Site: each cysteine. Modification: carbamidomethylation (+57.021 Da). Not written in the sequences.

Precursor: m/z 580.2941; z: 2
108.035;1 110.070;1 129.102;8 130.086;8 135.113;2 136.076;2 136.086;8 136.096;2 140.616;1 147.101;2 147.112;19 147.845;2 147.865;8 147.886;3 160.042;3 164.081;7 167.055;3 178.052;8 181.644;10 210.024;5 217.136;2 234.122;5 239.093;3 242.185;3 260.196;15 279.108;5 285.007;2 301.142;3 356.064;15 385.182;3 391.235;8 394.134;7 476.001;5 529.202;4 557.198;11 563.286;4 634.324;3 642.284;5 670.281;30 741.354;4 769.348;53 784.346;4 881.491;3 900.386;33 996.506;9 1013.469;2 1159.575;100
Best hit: (+26.02)-HDDYLVMLK [0.85] or another sequence or form [0.15]
Calculated monoisotopic mass: 1158.5743 Da
Intensity explained: 78%
Bond coverage: 8 of 8
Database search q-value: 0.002
Order taken from the database: none
Matched peaks: imm. H at 110.070; y1-H2O at 129.102; y1-NH3 at 130.086; imm. Y at 136.076; a1 at 136.086; y1 at 147.112; b1 at 164.081; y2-H2O at 242.185; y2 at 260.196; b2 at 279.108; b6^2+ at 385.182; y3 at 391.235; b3 at 394.134; a4 at 529.202; b4 at 557.198; a5 at 642.284; b5 at 670.281; a6 at 741.354; b6 at 769.348; b7 at 900.386; y8 at 996.506; b8 at 1013.469; precursor at 1159.575

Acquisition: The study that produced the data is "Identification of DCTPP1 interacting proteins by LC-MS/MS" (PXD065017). The origin of the sample is Homo sapiens. Sample details: strain: HTR-8/SVneo; material: cell lysate; treatment: anti-HA immunoprecipitation; extract: anti-HA immunoprecipitate, in-gel tryptic digest. Proteins were digested with trypsin. Spectra from Orbitrap Eclipse. The peak lists were processed by MaxQuant, which moves fragments of known charge to their 1+ m/z.